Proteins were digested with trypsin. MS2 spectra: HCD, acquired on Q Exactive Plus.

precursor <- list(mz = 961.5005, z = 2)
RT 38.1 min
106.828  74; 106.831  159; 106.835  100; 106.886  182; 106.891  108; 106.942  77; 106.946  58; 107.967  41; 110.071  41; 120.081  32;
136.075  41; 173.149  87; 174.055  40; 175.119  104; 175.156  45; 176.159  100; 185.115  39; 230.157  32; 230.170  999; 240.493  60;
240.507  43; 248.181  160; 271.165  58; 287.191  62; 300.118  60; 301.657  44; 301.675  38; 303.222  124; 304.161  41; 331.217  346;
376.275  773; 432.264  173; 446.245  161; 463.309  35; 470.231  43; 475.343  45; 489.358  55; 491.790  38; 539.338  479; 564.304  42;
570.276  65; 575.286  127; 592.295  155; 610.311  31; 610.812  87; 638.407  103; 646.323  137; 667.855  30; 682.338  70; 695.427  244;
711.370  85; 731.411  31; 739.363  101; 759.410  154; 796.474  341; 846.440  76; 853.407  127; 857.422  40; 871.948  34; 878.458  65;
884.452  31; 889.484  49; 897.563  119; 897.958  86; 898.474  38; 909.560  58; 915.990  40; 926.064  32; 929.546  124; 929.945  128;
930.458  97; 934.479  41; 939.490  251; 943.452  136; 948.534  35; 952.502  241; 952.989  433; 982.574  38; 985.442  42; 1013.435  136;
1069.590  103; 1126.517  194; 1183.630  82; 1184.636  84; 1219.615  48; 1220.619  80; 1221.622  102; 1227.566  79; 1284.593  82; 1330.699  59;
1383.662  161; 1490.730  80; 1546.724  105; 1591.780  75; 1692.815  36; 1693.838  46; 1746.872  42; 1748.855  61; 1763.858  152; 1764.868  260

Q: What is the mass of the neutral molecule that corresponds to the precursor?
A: 1920.986 Da, the result of (m/z minus 1.00728) times 2.

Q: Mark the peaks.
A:
  120.081 F immonium
  136.075 Y immonium
  230.170 whole tag
  303.222 a1
  331.217 b1
  376.275 y1
  432.264 b2
  539.338 y2
  564.304 a3
  592.295 b3
  638.407 y3
  695.427 y4
  711.370 a4
  739.363 b4
  796.474 y5
  853.407 b5
  909.560 y6
  952.502 p-H2O²⁺
  952.989 p-NH3²⁺
  985.442 a6
  1013.435 b6
  1069.590 y7
  1126.517 b7
  1183.630 y8
  1184.636 y8 M+1
  1227.566 b8
  1284.593 b9
  1330.699 y9
  1383.662 b10
  1490.730 y10
  1546.724 b11
  1591.780 y11

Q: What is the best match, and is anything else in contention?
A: (+229.16)-TTC(+57.02)FNC(+57.02)ITGVYK(+229.16) (high, 99%)

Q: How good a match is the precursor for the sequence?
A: The mass error is +1.1 ppm, as the calculated m/z is 961.4994.

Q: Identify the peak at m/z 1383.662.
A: That peak, m/z 1383.662, is b10: the first 10 residues (TTCFNCITGV), charge 1+.